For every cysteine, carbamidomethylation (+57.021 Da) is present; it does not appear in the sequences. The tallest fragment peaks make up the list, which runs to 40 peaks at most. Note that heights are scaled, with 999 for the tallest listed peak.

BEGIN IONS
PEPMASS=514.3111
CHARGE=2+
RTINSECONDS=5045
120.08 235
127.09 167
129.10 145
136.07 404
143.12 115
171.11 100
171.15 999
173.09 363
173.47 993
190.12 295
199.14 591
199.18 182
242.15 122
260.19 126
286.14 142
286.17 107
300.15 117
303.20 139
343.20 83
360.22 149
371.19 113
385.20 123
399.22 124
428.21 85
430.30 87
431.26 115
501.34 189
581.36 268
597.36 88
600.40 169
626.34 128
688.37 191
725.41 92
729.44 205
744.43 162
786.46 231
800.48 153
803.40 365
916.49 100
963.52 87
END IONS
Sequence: unknown
Precursor neutral mass: 1026.608 Da

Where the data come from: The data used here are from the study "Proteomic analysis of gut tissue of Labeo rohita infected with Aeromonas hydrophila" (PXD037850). In terms of species, the sample is from Labeo rohita. Conditions of this sample: material: intestine tissue; treatment: vehicle (PBS injection); time: 48 hours post infection. The digest was prepared with trypsin. Tandem mass spectra were obtained on Orbitrap Fusion by means of HCD fragmentation.